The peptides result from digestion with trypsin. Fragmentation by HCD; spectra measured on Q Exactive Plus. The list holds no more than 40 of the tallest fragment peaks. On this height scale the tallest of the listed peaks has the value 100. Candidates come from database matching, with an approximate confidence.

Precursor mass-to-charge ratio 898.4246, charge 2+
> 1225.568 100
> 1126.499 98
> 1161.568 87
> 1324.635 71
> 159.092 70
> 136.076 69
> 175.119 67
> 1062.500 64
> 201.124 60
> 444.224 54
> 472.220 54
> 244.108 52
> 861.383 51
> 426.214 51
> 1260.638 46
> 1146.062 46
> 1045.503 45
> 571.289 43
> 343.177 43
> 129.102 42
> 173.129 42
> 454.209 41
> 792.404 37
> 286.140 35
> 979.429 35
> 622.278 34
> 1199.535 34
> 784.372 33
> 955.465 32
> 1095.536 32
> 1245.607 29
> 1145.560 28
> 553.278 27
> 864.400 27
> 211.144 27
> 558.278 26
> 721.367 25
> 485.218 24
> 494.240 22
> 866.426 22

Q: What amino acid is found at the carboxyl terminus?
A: Arginine, R.

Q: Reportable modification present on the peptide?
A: Yes. Modification list: oxidation on M13.

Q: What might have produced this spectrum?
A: {"EVGWVVFDEIHYM(ox)R": 0.99}

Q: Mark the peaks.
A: immonium Y (136.076), immonium W (159.092), y1+ (175.119), a2+ (201.124), internal-GW (244.108), b3+ (286.140), internal-VGW (343.177), a4+ (444.224), b4-H2O+ (454.209), b4+ (472.220), y3+ (485.218), b5-H2O+ (553.278), y4-CH4SO+ (558.278), b5+ (571.289), y4+ (622.278), y12++ (784.372), y6+ (864.400), precursor-CH4SO++ (866.426), y7+ (979.429), y8-CH4SO+ (1062.500), y8+ (1126.499), y9-CH4SO+ (1161.568), y9+ (1225.568), y10-CH4SO+ (1260.638), y10+ (1324.635)

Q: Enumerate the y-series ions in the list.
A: y1, y3, y4, y6, y7, y8, y9, y10 and y12.

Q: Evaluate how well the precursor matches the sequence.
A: Calculation gives m/z 898.4272, hence an error of -2.9 ppm.

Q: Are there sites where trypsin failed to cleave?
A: No.

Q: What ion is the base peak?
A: m/z 1225.568 is identified as y9+, representing the last 9 residues (VFDEIHYMR), charge 1+.